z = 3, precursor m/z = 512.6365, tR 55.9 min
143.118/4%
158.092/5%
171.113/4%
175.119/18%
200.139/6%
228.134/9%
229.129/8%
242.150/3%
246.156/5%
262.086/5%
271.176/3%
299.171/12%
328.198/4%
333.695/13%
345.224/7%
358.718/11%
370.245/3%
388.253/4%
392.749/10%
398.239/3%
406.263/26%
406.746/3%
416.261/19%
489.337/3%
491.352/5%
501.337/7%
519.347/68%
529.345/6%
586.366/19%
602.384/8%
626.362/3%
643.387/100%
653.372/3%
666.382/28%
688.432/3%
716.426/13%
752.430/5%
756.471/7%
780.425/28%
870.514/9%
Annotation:
mz,ion
175.12,y1 +R
246.16,y2 +A
345.22,y3 +V
416.26,y4 +A
529.35,y5 +L
586.37,y6 +G
643.39,y7 +G
756.47,y8 +L
870.51,y9 +N
406.26,b1 +(+304.21)-T
519.35,b2 +L
666.38,b3 +M(+15.99)
780.43,b4 +N
158.09,y1-NH3
229.13,y2-NH3
328.20,y3-NH3
626.36,y7-NH3
501.34,b2-H2O
602.38,b3-CH4SO
716.43,b4-CH4SO
491.35,a2
752.43,a4
143.12,internal LG-CO
171.11,internal LG
200.14,internal NL-CO
228.13,internal NL
242.15,internal GLA
262.09,internal M(+15.99)N
299.17,internal GGLA
Candidate: (+304.21)-TLM(+15.99)NLGGLAVAR
How sure: 0.99
Alternative assignments: none in contention
PTMs: a TMTpro tag on the N-terminus and oxidation on M3
Calculated monoisotopic mass: 1534.8826 Da
Precursor error: +3.3 ppm
Cleavages seen: 11 of 11
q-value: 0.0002
Measured neutral mass: 1534.888 Da
Residues the ladder does not order: none

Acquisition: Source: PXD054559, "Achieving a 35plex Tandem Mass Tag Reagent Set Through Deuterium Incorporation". Species sampled: Homo sapiens. Conditions of this sample: material: cells. Digestion protease: trypsin. MS2 fragmentation method: HCD.